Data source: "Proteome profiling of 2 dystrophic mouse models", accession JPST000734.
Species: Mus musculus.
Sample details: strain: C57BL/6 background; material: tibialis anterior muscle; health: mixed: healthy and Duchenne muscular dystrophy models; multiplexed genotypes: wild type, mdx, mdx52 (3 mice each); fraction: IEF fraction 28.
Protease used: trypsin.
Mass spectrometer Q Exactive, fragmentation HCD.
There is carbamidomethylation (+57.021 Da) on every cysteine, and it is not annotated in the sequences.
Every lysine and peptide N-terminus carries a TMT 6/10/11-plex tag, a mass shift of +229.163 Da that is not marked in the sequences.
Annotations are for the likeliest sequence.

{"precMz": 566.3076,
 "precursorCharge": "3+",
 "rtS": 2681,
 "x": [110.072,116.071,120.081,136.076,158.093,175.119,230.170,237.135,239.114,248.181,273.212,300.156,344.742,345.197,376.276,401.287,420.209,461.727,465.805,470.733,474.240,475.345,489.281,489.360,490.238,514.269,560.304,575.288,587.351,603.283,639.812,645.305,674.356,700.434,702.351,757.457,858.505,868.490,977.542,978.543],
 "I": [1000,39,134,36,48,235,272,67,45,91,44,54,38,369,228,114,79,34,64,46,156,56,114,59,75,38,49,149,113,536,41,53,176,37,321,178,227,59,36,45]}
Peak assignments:
175.12 y1 +R
401.29 y3 +LL
587.35 y5 +GE
700.43 y6 +L
757.46 y7 +G
858.51 y8 +T
345.20 b1 +D
474.24 b2 +E
603.28 b3 +E
702.35 b4 +V
420.21 b5^2 +H
470.73 b6^2 +T
158.09 y1-NH3
978.54 y9-NH3
489.28 y9-H2O^2
461.73 b6-H2O^2
490.24 b7-H2O^2
639.81 b10-H2O^2
575.29 a3
674.36 a4
560.30 p-H2O^3
237.14 internal VH
239.11 internal HT
300.16 internal LGE
110.07 imm. H
230.17 cleaved tag
Hits:
* DEEVHTGLGELLR: 99%
Modifications: only the fixed ones | Calculated mass: 1695.8995 Da | Matched intensity: 82% | Backbone bonds with an ion: 10 of 12 | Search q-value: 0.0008 | Taxon: Mus musculus | Order taken from the database: G9-E10